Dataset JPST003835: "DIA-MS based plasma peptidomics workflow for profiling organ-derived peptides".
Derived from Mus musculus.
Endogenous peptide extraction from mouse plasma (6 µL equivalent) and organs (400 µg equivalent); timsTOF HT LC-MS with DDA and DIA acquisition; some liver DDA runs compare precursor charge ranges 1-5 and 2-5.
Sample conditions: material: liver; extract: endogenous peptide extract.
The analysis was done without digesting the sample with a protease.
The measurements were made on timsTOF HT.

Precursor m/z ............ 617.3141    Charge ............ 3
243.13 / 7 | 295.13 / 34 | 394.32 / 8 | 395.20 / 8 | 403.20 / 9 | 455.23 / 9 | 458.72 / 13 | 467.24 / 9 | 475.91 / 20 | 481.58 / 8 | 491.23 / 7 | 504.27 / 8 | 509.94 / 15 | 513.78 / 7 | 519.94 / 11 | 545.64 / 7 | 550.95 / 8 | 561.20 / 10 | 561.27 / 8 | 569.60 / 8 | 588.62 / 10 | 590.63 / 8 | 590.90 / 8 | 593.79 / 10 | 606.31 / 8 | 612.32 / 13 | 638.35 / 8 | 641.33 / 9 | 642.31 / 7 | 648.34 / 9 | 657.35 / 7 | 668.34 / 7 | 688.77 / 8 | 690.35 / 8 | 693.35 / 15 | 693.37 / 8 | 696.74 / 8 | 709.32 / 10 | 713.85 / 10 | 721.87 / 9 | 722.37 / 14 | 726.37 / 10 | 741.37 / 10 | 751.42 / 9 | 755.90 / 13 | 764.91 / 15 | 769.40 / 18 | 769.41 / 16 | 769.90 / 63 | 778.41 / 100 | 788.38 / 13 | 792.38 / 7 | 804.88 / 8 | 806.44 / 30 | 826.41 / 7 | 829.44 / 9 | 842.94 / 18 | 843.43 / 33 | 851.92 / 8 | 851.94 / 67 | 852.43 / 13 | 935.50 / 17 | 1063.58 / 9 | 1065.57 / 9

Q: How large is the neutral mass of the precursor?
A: First m/z − 1.00728, then × 3: 1848.920 Da.

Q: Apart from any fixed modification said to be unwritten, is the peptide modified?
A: No.

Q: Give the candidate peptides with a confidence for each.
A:
- QKEATTEQQLRELFE (confidence 99%)

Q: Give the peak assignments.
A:
295.13 → y2 +FE
693.35 → y5 +REL
806.44 → y6 +L
788.38 → b7
458.72 → b8 2+ +Q
657.35 → b11 2+ +QLR
721.87 → b12 2+ +E
778.41 → b13 2+ +L
851.94 → b14 2+ +F
852.43 → y14-H2O 2+
641.33 → b6-H2O
642.31 → b6-NH3
648.34 → b11-H2O 2+
769.41 → b13-H2O 2+
769.90 → b13-NH3 2+
842.94 → b14-H2O 2+
843.43 → b14-NH3 2+
243.13 → int(EL)
722.37 → b12 2+ M+1

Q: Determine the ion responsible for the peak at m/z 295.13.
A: The ion y2 accounts for m/z 295.13: the last 2 residues (FE), charge 1+.

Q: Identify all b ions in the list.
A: b7, b8, b11, b12, b13 and b14.